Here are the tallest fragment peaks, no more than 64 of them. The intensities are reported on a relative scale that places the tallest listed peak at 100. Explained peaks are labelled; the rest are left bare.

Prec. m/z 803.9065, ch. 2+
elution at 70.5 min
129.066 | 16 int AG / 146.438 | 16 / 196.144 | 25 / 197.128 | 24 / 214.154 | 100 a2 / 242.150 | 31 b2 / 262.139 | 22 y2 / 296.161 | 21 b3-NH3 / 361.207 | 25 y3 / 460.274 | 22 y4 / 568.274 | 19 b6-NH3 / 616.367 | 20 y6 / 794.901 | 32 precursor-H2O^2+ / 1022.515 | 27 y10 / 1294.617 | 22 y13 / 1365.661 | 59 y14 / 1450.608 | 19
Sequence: QIASNAGYDAGVVVDK
How sure: high
PTMs: none
Calculated mass: 1605.7999 Da
Backbone bonds with an ion: 7 of 15
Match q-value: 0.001
Order not shown by the fragments: Q1-I2, S4-A6, G7-A10, G11-V12, D15-K16

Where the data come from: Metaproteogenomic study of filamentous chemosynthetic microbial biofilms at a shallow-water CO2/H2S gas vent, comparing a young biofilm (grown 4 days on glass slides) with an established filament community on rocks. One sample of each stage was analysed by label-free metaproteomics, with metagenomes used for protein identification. The sample: organism: microbial mat metagenome (Epsilon- and Gammaproteobacteria); material: filamentous microbial biofilm; setting: shallow-water marine gas vent, about 3 m depth; extract: total protein, Laemmli buffer and urea, in-gel trypsin digest; method: label-free nanoLC-MS/MS, C18, Q Exactive HF, data-dependent acquisition. Digestion protease: trypsin.